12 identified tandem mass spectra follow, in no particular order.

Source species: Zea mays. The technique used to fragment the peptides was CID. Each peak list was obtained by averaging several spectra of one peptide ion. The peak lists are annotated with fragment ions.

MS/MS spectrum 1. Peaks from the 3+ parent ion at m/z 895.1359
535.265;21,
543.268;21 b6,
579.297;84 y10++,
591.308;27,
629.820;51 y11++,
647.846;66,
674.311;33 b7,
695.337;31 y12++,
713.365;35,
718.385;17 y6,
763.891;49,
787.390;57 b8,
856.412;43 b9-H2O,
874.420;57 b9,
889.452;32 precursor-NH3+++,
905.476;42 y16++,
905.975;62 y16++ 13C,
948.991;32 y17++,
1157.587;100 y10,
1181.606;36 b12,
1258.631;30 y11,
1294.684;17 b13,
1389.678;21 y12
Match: VAGDSIMLSPPLIMTPNEVEEIISK [90%]
Modifications: none; Theoretical neutral mass: 2682.3860 Da

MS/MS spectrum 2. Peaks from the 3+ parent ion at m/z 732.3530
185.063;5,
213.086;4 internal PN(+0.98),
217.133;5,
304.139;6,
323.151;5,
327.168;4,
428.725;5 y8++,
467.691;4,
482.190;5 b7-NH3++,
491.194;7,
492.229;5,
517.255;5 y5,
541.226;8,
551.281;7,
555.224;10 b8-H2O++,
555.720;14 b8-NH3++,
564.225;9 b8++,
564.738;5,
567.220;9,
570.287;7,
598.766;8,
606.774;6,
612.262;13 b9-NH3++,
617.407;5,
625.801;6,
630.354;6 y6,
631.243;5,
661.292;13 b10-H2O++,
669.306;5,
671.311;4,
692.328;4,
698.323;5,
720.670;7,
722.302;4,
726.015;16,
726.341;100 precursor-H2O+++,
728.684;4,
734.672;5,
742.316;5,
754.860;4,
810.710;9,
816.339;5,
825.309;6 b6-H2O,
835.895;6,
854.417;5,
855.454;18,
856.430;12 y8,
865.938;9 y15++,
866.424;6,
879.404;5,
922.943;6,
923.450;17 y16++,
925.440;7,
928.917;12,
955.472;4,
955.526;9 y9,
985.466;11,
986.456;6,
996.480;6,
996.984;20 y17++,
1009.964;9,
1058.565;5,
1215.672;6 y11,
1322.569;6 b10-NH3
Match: W(+15.99)FDTNYHFIVPELGPN(+0.98)TK [99%]
Modifications: oxidation on W1 and deamidation on N16; Theoretical neutral mass: 2194.0371 Da

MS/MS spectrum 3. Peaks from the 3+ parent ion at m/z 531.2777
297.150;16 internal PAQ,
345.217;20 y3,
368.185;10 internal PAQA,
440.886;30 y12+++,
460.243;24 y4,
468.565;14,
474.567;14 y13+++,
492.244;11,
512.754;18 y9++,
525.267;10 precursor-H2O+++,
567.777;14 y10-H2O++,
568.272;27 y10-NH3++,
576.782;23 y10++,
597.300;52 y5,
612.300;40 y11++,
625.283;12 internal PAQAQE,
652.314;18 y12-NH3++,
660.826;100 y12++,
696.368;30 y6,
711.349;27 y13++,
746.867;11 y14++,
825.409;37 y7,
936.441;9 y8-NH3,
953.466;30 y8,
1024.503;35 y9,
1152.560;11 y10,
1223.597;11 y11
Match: VATPAQAQEVHDGLR [99%]
Modifications: none; Theoretical neutral mass: 1590.8114 Da

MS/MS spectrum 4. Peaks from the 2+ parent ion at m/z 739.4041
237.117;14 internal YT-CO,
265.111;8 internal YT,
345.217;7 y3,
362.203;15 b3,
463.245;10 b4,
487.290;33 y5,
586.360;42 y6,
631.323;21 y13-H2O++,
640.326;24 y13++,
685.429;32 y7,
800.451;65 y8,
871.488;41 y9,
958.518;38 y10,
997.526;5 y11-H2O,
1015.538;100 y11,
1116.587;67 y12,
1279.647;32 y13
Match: VVYTGSADVVAAVAR [99%]
Modifications: none; Theoretical neutral mass: 1476.7936 Da

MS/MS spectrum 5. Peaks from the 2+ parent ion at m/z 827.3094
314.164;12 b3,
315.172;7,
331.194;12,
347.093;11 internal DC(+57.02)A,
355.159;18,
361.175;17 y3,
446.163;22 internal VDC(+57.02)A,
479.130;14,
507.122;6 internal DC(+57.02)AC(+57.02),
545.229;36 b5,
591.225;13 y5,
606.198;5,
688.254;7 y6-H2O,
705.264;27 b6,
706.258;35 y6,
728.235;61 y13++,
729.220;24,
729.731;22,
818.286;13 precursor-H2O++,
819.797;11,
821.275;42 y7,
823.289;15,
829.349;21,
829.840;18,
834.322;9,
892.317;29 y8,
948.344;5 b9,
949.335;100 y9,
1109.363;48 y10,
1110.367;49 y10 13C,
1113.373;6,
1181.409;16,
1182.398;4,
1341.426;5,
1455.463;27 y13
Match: VVDC(+57.02)AC(+57.02)GADDDDGER [99%]
Modifications: carbamidomethylation on C4 and carbamidomethylation on C6; Theoretical neutral mass: 1652.6043 Da

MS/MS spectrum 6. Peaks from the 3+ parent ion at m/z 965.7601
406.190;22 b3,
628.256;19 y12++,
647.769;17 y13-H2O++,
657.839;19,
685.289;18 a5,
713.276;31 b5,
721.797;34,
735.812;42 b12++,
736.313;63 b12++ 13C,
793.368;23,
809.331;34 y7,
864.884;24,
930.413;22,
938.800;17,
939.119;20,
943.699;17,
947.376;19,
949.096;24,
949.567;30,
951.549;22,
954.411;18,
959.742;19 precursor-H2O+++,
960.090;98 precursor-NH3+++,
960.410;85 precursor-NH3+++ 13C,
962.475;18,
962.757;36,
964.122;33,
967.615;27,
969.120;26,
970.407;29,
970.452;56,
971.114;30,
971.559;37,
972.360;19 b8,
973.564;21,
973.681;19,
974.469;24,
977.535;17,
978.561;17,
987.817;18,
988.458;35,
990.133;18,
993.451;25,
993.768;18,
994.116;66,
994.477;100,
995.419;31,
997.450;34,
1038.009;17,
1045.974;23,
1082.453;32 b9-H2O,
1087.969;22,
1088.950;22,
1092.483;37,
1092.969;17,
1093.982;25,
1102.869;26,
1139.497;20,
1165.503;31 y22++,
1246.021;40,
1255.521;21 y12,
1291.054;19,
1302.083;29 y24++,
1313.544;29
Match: YELC(+57.02)FSGDKPC(+57.02)IIGSSSNASESETEK [90%]
Modifications: carbamidomethylation on C4 and carbamidomethylation on C11; Theoretical neutral mass: 2894.2586 Da

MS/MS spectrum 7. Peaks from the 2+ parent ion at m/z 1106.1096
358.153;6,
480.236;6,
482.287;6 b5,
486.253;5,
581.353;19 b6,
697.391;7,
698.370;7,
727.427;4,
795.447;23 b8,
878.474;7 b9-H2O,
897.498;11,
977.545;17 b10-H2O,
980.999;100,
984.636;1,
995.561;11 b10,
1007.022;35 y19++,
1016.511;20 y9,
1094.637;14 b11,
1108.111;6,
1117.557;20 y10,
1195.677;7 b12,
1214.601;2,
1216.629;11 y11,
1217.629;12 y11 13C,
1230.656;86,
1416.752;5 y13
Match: VVPSVVDVTVVTPDESQVTLK [90%]
Modifications: none; Theoretical neutral mass: 2210.2046 Da

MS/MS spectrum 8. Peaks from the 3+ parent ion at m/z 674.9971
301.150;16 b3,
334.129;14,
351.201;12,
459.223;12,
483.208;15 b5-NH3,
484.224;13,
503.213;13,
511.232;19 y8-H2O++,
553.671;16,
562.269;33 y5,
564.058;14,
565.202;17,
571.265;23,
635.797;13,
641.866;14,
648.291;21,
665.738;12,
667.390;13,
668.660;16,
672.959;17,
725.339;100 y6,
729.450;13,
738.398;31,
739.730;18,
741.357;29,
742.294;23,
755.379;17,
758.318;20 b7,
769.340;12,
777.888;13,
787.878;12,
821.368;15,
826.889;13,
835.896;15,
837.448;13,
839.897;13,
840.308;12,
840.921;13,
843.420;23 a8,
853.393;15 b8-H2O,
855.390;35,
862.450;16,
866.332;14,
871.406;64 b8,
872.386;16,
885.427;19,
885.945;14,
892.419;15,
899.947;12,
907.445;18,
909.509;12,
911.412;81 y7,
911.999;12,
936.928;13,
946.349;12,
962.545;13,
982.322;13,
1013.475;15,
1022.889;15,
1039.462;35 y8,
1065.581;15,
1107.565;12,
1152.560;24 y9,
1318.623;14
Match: VSNAQEELLQWYTENAK [90%]
Modifications: none; Theoretical neutral mass: 2021.9694 Da; Source protein: Sucrose-phosphatase 1 (SPP1, Q9FQ11)

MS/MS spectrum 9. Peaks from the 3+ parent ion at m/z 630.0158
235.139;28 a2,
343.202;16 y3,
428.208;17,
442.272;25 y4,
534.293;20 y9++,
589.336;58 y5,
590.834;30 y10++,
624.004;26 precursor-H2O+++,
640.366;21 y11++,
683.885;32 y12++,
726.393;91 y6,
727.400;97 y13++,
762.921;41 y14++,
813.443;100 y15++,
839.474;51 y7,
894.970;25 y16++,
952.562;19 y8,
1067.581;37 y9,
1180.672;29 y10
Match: VYTASSVIDLLHFVAPR [99%]
Modifications: none; Theoretical neutral mass: 1887.0254 Da

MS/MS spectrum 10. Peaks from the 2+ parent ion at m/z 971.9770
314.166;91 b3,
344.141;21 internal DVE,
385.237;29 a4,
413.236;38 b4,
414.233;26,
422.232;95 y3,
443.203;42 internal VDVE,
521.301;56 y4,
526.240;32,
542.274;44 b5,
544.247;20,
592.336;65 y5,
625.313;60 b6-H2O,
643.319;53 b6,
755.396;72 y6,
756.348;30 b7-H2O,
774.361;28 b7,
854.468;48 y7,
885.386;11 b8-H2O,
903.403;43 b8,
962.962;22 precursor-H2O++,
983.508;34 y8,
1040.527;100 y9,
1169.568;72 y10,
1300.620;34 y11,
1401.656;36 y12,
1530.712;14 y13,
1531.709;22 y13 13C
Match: VVDVETMEGEVYAVFQK [99%]
Modifications: none; Theoretical neutral mass: 1941.9394 Da

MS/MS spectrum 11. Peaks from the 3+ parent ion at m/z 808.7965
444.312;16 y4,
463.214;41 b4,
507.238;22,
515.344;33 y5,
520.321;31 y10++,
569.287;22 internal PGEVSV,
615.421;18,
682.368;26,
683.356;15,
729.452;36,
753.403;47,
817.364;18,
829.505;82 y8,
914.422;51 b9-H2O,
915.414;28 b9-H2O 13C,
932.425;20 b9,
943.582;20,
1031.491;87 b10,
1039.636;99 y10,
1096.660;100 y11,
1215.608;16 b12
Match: VSEFPGEVSVLALGPLTNVALAIK [90%]
Modifications: none; Theoretical neutral mass: 2423.3676 Da

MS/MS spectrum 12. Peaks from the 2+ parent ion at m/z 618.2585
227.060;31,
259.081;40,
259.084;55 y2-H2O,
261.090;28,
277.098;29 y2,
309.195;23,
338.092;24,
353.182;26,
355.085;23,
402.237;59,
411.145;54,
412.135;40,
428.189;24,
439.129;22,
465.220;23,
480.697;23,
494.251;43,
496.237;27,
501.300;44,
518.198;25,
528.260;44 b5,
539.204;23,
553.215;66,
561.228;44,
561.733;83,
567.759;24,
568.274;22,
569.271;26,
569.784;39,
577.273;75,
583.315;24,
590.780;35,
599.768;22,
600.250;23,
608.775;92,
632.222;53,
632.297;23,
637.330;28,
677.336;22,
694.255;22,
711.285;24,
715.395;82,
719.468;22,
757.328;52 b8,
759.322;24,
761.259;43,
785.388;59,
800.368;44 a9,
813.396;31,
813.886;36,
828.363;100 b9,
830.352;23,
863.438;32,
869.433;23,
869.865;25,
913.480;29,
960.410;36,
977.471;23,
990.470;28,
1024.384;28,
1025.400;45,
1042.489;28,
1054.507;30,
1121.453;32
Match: VEVAEGGDAMEE [90%]
Modifications: none; Theoretical neutral mass: 1234.5023 Da